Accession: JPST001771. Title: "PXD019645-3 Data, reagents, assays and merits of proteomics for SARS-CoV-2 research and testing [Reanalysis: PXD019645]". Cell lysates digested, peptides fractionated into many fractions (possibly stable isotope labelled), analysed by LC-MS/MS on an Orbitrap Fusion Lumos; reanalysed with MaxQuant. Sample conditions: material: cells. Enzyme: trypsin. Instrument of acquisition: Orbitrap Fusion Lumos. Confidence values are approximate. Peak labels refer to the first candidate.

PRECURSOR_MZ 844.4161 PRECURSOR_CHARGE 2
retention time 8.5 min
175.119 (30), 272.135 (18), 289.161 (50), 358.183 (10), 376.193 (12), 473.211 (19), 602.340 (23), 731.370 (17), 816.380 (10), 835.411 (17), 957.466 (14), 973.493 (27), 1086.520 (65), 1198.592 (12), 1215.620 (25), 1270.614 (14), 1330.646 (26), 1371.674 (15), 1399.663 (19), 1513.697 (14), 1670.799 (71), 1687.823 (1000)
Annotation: y1 +R at 175.119; y2 +N at 289.161; y6 at 731.370; y8 +EL at 973.493; y10 +EL at 1215.620; y11 +D at 1330.646; b3 +SNR at 358.183; b4 +D at 473.211; b8 at 957.466; b11 +ELA at 1270.614; b12 +E at 1399.663; b13 +N at 1513.697; y2-17 at 272.135; y10-17 at 1198.592; a12 at 1371.674; precursor-18^2 at 835.411; precursor at 1687.823
Top candidate: SNRDELELELAENR, 99%
Modified residues: none
Mass error: +0.2 ppm
Matched intensity: 88%
Bonds covered: 7 of 13
Precursor neutral mass: 1686.818 Da
Residues the ladder does not order: S1-R3, E5-L6, E7-L8, E9-A11